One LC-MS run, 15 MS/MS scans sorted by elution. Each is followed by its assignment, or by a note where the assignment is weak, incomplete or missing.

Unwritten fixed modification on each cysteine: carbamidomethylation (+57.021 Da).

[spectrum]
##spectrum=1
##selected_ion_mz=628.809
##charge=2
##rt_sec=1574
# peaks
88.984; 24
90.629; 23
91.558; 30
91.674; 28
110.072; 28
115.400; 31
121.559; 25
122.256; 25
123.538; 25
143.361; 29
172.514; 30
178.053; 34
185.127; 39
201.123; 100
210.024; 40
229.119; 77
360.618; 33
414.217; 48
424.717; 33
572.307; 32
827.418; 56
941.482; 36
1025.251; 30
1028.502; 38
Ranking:
* VESGGPGTSAASAR(+10): probable, 90%
Matched intensity: 44% | Taxon: Homo sapiens
Matched peaks:
ion	m/z
y1	185.13
a2	201.12
b2	229.12
y9²⁺	414.22
y6	572.31
y9	827.42
y12	1028.50

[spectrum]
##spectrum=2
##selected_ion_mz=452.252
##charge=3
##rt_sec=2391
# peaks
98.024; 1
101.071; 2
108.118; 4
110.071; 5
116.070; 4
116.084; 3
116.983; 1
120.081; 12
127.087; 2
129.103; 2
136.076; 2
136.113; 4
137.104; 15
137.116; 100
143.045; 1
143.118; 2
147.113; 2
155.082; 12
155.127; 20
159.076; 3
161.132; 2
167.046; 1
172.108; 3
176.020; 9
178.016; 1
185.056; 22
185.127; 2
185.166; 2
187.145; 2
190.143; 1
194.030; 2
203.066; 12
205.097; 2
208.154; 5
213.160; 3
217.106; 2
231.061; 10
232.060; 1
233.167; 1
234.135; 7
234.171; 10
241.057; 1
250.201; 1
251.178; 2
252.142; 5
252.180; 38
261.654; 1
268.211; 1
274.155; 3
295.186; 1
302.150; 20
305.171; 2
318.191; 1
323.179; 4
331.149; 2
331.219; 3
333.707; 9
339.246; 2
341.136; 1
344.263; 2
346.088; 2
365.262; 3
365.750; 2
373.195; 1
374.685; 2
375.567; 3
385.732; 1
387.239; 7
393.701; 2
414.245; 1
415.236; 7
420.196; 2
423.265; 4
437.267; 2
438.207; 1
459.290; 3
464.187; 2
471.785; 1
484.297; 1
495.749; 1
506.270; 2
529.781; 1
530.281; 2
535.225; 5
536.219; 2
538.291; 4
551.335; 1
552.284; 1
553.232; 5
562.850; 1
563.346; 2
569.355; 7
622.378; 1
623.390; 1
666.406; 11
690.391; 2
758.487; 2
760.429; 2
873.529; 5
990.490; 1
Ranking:
* DDDK(+8)AK(+8)PGFLPK(+8): secure, 99%
Matched intensity: 58% | Taxon: Homo sapiens
Matched peaks:
ion	m/z
Imm-F	120.08
y1-H2O	137.12
y1	155.13
a2	203.07
b2	231.06
y2-H2O	234.17
y2	252.18
int PGF	302.15
int DK(+8)A	323.18
y6²⁺	333.71
int K(+8)AK(+8)	344.26
b3	346.09
y3	365.26
y10³⁺	375.57
b7²⁺	393.70
int PGFL	415.24
int DDK(+8)A	438.21
int DK(+8)AK(+8)	459.29
b4-H2O	464.19
b9²⁺	495.75
b5-H2O	535.23
b10²⁺	552.28
b5	553.23
y10²⁺	562.85
y5	569.36
y6	666.41
b9	990.49

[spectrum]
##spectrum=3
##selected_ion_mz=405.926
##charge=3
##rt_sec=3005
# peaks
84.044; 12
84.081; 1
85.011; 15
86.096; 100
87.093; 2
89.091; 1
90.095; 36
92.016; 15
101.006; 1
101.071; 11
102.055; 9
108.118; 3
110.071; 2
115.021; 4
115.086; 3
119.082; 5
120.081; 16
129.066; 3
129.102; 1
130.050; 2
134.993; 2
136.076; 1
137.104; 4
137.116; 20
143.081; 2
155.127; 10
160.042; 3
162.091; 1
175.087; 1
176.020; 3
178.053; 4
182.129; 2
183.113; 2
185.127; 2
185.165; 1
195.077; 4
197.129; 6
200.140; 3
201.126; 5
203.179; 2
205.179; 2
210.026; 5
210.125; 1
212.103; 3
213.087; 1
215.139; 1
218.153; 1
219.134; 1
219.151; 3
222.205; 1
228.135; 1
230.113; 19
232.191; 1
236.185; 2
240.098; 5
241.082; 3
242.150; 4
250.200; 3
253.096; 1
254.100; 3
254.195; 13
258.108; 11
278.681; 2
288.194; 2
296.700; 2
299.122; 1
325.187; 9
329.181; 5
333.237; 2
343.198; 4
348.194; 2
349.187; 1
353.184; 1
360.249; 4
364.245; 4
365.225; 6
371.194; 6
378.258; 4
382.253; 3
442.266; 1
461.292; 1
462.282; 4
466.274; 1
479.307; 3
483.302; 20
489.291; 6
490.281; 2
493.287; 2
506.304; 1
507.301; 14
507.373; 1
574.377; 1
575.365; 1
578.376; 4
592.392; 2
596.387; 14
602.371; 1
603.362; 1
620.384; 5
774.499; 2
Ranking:
* K(+8)IQEILTQVK(+8): secure, 99%
Matched intensity: 55% | Taxon: Homo sapiens
Matched peaks:
ion	m/z
Imm-E-H2O	84.04
Imm-L/I	86.10
Imm-Q	101.07
Imm-E	102.06
y1-H2O	137.12
y1	155.13
a2	222.21
b2-H2O	232.19
y2-H2O	236.19
b2	250.20
y2	254.20
int LTQ-H2O	325.19
int TQV	329.18
int LTQ	343.20
int IQE-H2O	353.18
b3-H2O	360.25
y3-H2O	364.25
y3-NH3	365.23
int IQE	371.19
b3	378.26
y3	382.25
int LTQV	442.27
y4-NH3	466.27
a4	479.31
y4	483.30
b4-H2O	489.29
b4	507.30
y5-H2O	578.38
a5	592.39
y5	596.39
b5-H2O	602.37
b5-NH3	603.36
b5	620.38

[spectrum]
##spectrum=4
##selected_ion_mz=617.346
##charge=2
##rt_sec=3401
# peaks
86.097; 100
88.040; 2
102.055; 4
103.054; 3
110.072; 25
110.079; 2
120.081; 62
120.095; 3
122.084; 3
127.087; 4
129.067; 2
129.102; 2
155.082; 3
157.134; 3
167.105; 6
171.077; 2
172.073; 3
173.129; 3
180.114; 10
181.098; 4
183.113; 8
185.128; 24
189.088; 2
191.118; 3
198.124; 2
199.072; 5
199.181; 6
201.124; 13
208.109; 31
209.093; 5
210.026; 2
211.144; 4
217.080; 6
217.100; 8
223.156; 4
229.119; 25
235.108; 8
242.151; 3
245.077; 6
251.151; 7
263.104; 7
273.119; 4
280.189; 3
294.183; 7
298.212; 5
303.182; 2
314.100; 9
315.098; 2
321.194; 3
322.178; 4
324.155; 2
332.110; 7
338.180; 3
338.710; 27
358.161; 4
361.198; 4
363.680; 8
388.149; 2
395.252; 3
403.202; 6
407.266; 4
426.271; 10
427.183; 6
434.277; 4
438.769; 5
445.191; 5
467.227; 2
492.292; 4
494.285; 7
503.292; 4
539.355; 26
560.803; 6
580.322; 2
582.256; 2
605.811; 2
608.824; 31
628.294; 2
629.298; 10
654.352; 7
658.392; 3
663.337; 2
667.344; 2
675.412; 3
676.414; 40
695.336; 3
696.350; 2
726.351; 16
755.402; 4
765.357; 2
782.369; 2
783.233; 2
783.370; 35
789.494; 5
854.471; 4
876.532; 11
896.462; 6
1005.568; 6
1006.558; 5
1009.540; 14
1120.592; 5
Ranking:
* IDESIHLQLR(+10): secure, 99%
Matched intensity: 51% | Taxon: Homo sapiens
Matched peaks:
ion	m/z
Imm-L/I	86.10
Imm-D	88.04
Imm-E	102.06
Imm-H	110.07
y1	185.13
int ES-CO	189.09
int ES-H2O	199.07
a2	201.12
int ES	217.08
int IH-CO	223.16
b2	229.12
int LQ	242.15
int DE	245.08
int IH	251.15
y2	298.21
int DES-H2O	314.10
int DES	332.11
int SIH	338.18
y5²⁺	338.71
b3	358.16
y6²⁺	395.25
y3	426.27
b4-H2O	427.18
y7²⁺	438.77
b4	445.19
int ESIH	467.23
int IHLQ	492.29
y8-H2O²⁺	494.29
y8²⁺	503.29
y4	539.36
y9²⁺	560.80
a6	667.34
y5	676.41
b6	695.34
y6	789.49
y7	876.53
y8	1005.57
y9	1120.59

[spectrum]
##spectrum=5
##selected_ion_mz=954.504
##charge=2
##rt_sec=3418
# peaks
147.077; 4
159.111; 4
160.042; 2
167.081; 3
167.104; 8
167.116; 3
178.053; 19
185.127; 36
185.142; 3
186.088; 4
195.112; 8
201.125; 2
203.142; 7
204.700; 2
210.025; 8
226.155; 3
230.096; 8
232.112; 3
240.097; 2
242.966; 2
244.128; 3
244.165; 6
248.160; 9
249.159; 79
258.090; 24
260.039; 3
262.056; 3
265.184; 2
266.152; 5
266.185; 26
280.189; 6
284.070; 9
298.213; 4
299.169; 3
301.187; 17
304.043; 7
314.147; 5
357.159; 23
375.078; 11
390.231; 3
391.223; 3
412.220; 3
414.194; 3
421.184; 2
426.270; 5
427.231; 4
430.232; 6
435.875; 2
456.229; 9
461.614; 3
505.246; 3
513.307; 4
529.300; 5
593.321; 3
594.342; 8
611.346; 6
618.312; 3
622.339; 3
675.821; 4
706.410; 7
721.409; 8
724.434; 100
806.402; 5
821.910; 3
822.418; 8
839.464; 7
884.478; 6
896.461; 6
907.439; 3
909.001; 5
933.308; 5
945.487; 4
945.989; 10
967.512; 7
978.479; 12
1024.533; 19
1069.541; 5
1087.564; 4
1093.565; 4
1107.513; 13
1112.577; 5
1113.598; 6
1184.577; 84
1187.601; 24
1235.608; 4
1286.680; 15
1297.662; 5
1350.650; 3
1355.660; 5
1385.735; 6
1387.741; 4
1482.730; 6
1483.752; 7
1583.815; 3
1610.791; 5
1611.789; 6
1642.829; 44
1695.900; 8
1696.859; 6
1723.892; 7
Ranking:
* VR(+10)PCVVYGGADIGQQIR(+10): secure, 99%
Matched intensity: 66%
Matched peaks:
ion	m/z
y1-H2O	167.12
y1	185.13
int GQ	186.09
int PC-CO	230.10
b2-NH3	249.16
int PC	258.09
b2	266.19
y2	298.21
int IGQ	299.17
int GQQ	314.15
int PCV	357.16
y3	426.27
int IGQQ	427.23
int PCVV	456.23
a5	594.34
y5	611.35
b5	622.34
b6	721.41
y6	724.43
y15²⁺	821.91
y7-NH3	822.42
y7	839.46
b7	884.48
y16-NH3²⁺	896.46
prec-H2O²⁺	945.49
prec-NH3²⁺	945.99
y9	967.51
y10	1024.53
b10	1069.54
b11	1184.58
y11	1187.60
y12	1286.68
b12	1297.66
y13	1385.74
b14	1482.73
b15	1610.79
b15 M+1	1611.79
y15	1642.83
b16	1723.89

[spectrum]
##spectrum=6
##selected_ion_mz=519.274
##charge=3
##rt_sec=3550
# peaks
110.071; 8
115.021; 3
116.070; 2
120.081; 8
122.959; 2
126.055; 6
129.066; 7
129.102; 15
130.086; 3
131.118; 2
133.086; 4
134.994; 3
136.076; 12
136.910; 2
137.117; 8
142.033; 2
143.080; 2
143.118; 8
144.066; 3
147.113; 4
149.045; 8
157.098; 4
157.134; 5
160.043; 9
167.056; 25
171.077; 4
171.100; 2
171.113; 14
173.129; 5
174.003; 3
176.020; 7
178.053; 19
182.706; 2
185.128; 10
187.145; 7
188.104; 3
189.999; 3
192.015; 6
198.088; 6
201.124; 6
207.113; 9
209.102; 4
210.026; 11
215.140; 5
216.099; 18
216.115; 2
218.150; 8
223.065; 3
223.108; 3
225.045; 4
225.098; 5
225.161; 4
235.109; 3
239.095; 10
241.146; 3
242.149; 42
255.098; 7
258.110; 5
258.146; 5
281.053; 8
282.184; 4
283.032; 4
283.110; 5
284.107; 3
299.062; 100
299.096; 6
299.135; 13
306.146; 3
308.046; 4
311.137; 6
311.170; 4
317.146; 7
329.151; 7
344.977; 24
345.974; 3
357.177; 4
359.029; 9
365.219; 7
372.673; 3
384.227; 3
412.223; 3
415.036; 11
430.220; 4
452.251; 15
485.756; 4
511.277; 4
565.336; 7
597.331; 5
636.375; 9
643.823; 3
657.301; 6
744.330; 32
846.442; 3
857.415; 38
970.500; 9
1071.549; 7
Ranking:
* LGVTNTIISHYDGR(+10): secure, 99%
Matched intensity: 29% | Taxon: Homo sapiens
Matched peaks:
ion	m/z
Imm-H	110.07
Imm-Y	136.08
a2	143.12
b2	171.11
y1	185.13
y2	242.15
int GVT	258.15
int TNT-H2O	299.14
int TNT	317.15
y5²⁺	329.15
y3	357.18
y6²⁺	372.67
y8²⁺	485.76
y11²⁺	643.82
y5	657.30
y6	744.33
y7	857.42
y8	970.50
y9	1071.55

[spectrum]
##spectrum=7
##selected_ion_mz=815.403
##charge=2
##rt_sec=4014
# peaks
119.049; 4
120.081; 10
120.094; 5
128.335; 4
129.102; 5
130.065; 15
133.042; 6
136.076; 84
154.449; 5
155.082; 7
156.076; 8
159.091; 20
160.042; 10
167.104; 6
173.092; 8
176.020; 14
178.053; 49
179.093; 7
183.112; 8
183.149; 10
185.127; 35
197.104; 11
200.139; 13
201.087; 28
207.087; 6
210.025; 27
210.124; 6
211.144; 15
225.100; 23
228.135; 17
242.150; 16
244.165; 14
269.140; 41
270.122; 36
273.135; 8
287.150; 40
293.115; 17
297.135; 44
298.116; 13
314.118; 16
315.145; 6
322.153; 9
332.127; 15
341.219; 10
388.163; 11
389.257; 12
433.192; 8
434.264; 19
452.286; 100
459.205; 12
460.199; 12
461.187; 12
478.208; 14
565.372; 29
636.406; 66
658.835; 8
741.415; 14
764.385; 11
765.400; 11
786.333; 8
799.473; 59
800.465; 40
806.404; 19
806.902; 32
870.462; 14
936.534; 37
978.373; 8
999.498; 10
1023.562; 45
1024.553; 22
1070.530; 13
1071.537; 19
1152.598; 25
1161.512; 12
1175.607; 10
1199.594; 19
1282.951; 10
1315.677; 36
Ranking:
* QWYESHYALPLGR(+10): secure, 99%
Matched intensity: 56% | Taxon: Homo sapiens
Matched peaks:
ion	m/z
Imm-Y	136.08
Imm-W	159.09
int LP-CO	183.15
y1	185.13
int SH-CO	197.10
int SH-H2O	207.09
int LP	211.14
int SH	225.10
y2	242.15
a2	287.15
int YE	293.12
b2-H2O	297.14
b2-NH3	298.12
b2	315.15
int SHY	388.16
y4	452.29
b3-H2O	460.20
b3-NH3	461.19
b3	478.21
y5	565.37
y6	636.41
y7	799.47
prec-H2O²⁺	806.40
prec-NH3²⁺	806.90
y8	936.53
y9	1023.56
y10	1152.60
b9-NH3	1161.51
y11	1315.68

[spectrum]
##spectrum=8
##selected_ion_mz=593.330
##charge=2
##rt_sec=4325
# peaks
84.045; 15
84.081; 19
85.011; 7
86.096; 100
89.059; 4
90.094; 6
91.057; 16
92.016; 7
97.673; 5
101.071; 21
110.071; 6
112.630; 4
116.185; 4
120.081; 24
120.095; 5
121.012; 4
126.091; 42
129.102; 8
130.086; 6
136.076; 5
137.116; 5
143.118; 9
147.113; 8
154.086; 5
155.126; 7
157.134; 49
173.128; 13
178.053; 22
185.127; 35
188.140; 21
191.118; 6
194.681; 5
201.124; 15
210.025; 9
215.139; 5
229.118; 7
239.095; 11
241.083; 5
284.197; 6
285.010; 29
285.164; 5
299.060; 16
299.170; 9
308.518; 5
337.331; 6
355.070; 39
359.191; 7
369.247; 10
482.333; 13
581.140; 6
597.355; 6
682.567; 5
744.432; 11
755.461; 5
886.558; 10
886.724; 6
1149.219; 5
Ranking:
* ALQEFDLALR(+10): favoured, 65%
Matched peaks:
ion	m/z
Imm-E-H2O	84.05
Imm-L/I	86.10
Imm-Q	101.07
Imm-F	120.08
a2	157.13
b2	185.13
y3	369.25
y4	482.33
y5	597.36
y6	744.43

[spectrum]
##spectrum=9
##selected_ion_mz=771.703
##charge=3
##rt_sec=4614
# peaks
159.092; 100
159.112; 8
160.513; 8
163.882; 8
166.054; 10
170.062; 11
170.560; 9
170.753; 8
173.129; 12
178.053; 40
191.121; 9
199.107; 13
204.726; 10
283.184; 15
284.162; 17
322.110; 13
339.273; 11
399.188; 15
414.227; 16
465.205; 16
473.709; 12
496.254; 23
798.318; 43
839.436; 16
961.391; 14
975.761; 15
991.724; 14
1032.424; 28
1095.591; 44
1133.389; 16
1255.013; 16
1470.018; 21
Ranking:
* HLCGDTNYAWPTAEIAVMGAK(+8): probable, 90%
Matched intensity: 47% | Taxon: Homo sapiens
Matched peaks:
ion	m/z
Imm-W	159.09
y4-NH3²⁺	199.11
y3	283.18
int PTAE	399.19
y4	414.23
b7	798.32
b8	961.39
b9	1032.42
y11	1095.59

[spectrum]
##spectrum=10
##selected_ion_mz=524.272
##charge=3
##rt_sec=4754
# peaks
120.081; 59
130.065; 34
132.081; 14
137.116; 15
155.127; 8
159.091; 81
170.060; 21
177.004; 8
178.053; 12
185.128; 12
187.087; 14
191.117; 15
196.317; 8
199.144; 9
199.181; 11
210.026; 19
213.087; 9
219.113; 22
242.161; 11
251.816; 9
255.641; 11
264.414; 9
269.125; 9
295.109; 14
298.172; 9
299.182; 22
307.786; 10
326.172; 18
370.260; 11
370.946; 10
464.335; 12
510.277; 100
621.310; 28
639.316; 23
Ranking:
* ETIIAFAWEPNGSK(+8): probable, 90%
Matched intensity: 65% | Taxon: Homo sapiens
Matched peaks:
ion	m/z
Imm-F	120.08
y1-H2O	137.12
y1	155.13
Imm-W	159.09
int IA	185.13
int AF-CO	191.12
b2-H2O	213.09
int AF	219.11
y2	242.16
y5²⁺	255.64
int PNG	269.13
y3	299.18
b3-H2O	326.17
y5	510.28
y6-H2O	621.31
y6	639.32

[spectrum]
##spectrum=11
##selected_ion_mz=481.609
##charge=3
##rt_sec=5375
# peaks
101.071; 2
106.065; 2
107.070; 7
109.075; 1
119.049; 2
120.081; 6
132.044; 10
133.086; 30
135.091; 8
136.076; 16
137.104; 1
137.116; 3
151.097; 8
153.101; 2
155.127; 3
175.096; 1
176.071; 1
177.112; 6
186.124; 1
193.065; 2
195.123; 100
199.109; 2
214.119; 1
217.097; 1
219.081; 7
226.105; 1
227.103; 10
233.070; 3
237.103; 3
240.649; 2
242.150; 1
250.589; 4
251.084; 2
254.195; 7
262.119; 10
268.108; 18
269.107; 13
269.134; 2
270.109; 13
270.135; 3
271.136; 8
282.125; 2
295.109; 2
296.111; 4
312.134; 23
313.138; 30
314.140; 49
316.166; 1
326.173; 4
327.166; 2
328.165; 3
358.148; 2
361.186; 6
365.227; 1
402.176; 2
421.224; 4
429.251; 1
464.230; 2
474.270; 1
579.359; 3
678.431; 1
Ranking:
* FNVLQYVVPEVK(+8): probable, 90%
Matched intensity: 13% | Taxon: Homo sapiens
Matched peaks:
ion	m/z
Imm-Q	101.07
Imm-F	120.08
Imm-Y	136.08
y1-H2O	137.12
y1	155.13
y4²⁺	240.65
y2	254.20
b2	262.12
b3	361.19
y3-H2O	365.23
b4	474.27
y5	579.36
y6	678.43

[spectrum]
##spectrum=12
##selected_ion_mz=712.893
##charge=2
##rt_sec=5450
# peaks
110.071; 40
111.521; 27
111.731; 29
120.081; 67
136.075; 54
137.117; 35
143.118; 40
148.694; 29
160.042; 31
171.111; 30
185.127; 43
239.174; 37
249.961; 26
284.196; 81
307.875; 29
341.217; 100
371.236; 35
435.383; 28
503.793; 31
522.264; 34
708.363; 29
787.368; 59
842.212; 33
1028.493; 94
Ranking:
* LGLLGALMAEDGVR(+10): uncertain, 50%
Matched peaks:
ion	m/z
a2	143.12
b2	171.11
y1	185.13
b3	284.20
y3	341.22
y7	787.37
y10	1028.49

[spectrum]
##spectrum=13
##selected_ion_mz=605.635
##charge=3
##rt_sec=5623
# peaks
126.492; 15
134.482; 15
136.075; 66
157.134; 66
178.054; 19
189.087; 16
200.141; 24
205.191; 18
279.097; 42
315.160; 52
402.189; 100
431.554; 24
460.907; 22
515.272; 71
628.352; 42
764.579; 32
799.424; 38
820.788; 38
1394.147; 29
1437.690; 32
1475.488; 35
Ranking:
* ALYDTFSAFGNILSCK(+8): probable, 90%
Matched intensity: 60%
Matched peaks:
ion	m/z
Imm-Y	136.08
a2	157.13
int YD	279.10
y2	315.16
y3	402.19
y4	515.27
y5	628.35
y7	799.42

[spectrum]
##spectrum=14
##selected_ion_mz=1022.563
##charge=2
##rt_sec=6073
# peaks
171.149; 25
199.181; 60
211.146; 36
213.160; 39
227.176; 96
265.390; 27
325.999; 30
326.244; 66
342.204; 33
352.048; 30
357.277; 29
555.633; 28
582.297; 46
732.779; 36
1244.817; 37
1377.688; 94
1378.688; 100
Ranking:
* ILVVIEPLLIDEDYYAR(+10): uncertain, 40%
Matched peaks:
ion	m/z
a2	199.18
int PL	211.15
int LV	213.16
b2	227.18
b3	326.24
int VIE	342.20
y4	582.30
y11	1377.69
y11 M+1	1378.69

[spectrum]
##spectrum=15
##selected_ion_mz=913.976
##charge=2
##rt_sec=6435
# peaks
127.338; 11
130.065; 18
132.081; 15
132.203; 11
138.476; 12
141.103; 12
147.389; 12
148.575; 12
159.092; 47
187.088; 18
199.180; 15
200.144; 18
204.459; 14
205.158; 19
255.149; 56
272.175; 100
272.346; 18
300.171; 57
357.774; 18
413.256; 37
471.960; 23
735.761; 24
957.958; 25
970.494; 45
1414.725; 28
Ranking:
* WLLAEMLGDLSDSQLK(+8): uncertain, 60%
Matched peaks:
ion	m/z
Imm-W	159.09
a2	272.18
b2	300.17
b3	413.26
y9	970.49
y13	1414.73

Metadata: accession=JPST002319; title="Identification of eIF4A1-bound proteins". Species of origin: Homo sapiens. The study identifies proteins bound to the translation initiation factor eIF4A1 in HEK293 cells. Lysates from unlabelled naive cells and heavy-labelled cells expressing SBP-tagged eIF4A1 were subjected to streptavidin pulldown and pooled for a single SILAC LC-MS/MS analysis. Sample conditions: strain: HEK293; material: cells; extract: streptavidin pulldown; silac mix: light naive cells vs heavy SBP-tagged eIF4A1-expressing cells. The sample was digested using trypsin. The spectra were recorded on Q Exactive.